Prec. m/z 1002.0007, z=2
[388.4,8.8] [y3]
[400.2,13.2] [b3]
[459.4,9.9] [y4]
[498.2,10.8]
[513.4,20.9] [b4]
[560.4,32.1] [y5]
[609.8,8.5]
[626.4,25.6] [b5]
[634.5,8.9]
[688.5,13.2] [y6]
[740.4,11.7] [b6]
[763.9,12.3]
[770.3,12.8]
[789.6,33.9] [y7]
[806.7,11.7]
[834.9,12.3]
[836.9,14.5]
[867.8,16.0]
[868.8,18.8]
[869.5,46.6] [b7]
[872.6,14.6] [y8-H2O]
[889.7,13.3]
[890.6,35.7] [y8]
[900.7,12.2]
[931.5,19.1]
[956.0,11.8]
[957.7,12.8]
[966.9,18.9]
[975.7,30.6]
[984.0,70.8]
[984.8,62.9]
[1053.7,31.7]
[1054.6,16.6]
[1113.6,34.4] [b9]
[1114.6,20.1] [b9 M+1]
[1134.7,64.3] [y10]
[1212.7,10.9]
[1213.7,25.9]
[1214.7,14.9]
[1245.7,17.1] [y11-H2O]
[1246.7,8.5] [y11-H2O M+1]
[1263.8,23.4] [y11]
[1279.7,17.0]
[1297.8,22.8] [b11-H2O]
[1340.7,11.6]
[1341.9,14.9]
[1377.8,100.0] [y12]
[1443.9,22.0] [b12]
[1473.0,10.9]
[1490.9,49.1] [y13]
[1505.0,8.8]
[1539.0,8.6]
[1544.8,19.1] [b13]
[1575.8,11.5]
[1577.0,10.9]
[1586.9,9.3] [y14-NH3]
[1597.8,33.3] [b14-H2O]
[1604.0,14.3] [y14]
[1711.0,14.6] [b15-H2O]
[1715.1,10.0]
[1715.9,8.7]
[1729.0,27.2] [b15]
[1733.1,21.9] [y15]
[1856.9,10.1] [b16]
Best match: (cam)-NVEILNEDETTQTALQK (0.75)

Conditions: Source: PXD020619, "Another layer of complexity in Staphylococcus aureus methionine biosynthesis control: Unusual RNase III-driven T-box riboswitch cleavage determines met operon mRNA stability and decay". The analysed material came from Staphylococcus aureus subsp. aureus str. Newman. Proteolytic enzyme: trypsin. Expect fragment mass errors of up to 0.5 m/z.